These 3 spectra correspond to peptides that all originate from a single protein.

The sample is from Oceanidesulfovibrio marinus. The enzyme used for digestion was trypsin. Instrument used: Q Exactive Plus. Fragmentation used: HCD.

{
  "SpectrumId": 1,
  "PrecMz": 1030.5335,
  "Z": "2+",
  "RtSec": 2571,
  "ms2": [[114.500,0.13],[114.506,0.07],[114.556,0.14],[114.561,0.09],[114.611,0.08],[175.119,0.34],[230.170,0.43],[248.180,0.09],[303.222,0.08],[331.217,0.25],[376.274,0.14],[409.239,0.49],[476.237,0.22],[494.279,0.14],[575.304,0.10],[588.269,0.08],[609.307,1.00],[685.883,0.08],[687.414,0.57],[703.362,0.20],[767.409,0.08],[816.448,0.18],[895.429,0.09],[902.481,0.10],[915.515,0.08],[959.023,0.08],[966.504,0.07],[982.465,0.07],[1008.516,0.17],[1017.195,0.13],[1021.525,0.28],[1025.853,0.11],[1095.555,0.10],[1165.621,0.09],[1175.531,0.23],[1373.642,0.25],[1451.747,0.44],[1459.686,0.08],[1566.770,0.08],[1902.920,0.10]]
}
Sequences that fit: {"(+229.16)-TYDGTQSLYDTALNLR": 0.99}
Interpreted peaks:
ion	m/z
y1	175.119
intact tag	230.170
a1	303.222
b1	331.217
b2	494.279
b3	609.307
y6	687.414
b6	895.429
b7	982.465
precursor-H2O++	1021.525
b8	1095.555
y10	1165.621
b10	1373.642
y13	1451.747
y14	1566.770

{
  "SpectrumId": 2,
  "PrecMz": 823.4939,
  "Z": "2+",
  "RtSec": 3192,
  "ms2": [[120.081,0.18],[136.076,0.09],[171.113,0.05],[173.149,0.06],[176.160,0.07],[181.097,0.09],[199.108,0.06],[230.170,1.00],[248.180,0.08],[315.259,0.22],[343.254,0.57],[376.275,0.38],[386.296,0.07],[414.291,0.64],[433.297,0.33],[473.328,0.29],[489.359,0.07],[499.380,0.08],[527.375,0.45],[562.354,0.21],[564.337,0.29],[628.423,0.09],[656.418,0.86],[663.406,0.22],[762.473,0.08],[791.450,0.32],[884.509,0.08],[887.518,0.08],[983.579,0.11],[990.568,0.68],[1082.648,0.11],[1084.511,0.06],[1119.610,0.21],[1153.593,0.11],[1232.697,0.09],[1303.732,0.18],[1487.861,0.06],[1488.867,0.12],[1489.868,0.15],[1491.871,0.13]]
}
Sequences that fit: {"(+229.16)-LAIEPMVVMGK(+229.16)": 0.99}
Interpreted peaks:
ion	m/z
intact tag	230.170
a1	315.259
b1	343.254
y1	376.275
a2	386.296
b2	414.291
y2	433.297
a3	499.380
b3	527.375
y3	564.337
a4	628.423
b4	656.418
y4	663.406
y5	762.473
b6	884.509
b7	983.579
y7	990.568
b8	1082.648
y8	1119.610
y9	1232.697
y10	1303.732

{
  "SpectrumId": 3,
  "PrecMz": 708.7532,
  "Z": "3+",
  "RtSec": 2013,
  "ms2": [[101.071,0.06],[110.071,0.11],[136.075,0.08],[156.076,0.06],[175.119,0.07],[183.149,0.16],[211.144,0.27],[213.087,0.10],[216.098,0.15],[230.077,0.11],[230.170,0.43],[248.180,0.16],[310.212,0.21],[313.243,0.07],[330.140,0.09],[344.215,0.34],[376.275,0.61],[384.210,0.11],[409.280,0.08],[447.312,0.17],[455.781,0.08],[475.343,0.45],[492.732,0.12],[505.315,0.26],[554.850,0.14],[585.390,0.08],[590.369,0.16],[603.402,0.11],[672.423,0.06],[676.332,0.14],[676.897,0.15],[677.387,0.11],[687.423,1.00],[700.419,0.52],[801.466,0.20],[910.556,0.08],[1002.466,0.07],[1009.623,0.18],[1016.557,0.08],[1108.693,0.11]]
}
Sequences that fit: {"DNLK(+229.16)PLVVSQNPDVK(+229.16)": 0.99}
Interpreted peaks:
ion	m/z
Q immonium	101.071
int PL-CO	183.149
int PL	211.144
int PD	213.087
int SQ	216.098
b2	230.077
intact tag	230.170
int PLV	310.212
int SQN	330.140
y4++	344.215
y1	376.275
int PLVV	409.280
b6++	455.781
y2	475.343
b7++	505.315
b8++	554.850
int NLK(+229.16)	585.390
y3	590.369
a4	672.423
y4	687.423
b4	700.419
y5	801.466
b6	910.556
b7	1009.623
y7	1016.557
b8	1108.693

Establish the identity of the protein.
ParB/Sulfiredoxin domain-containing protein (E8L03_15305, A0ABX6NI30).

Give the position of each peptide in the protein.
LAIEPMVVMGK (69-79), DNLKPLVVSQNPDVK (270-284), TYDGTQSLYDTALNLR (339-354).

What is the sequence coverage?
Covered residues: 42/375 (11%).